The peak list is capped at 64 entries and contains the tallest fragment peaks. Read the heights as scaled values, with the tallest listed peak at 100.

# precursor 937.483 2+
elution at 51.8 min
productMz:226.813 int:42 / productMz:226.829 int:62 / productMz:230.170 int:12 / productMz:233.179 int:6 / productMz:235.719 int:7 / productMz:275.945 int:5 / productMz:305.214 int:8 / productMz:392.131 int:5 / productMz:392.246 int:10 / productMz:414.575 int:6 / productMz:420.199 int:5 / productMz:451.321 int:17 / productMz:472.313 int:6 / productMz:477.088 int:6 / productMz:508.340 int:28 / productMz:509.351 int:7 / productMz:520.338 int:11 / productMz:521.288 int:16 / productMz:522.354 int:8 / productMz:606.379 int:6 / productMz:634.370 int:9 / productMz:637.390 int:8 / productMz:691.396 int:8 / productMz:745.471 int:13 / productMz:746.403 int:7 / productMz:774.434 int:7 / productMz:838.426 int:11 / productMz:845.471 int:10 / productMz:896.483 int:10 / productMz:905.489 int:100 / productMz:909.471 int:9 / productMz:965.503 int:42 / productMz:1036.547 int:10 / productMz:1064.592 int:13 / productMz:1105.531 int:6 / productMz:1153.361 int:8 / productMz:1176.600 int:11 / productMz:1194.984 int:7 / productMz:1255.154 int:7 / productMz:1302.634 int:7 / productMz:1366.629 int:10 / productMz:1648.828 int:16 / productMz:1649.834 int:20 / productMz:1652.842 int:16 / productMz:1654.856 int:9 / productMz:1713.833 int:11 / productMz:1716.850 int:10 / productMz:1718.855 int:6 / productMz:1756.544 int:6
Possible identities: {"(+304.21)-SELGM(+15.99)APMNDGK(+304.21)": 0.99}
PTMs: a TMTpro tag on the N-terminus, oxidation on M5 and a TMTpro tag on K12
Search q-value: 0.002
Protein match: Ribosome-recycling factor (frr, P61302)
Residues: 86-97
Species: Bdellovibrio bacteriovorus
Observed mass: 1872.951 Da
Order taken from the database: P7-D10
Peak labels: 451.321 -> y1; 508.340 -> y2; 965.503 -> y6; 1036.547 -> y7; 392.246 -> b1; 521.288 -> b2; 634.370 -> b3; 691.396 -> b4; 838.426 -> b5; 909.471 -> b6; 1366.629 -> b10; 1176.600 -> y9-CH4SO; 774.434 -> b5-CH4SO; 845.471 -> b6-CH4SO; 1302.634 -> b10-CH4SO; 606.379 -> a3; 905.489 -> precursor-CH4SO++; 305.214 -> tag ion

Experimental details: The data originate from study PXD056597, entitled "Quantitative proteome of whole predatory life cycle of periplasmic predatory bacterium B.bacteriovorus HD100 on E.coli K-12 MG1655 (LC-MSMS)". Material from Bdellovibrio bacteriovorus HD100 was analysed. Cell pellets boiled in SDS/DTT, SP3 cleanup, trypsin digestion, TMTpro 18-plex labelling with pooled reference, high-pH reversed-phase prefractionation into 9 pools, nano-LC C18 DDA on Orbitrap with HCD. Sample conditions: strain: HD100 and K-12 MG1655; material: cell pellet; genotype: wild type; medium: Ca/HEPES buffer. The digestion used trypsin. The instrument was Orbitrap Fusion Lumos.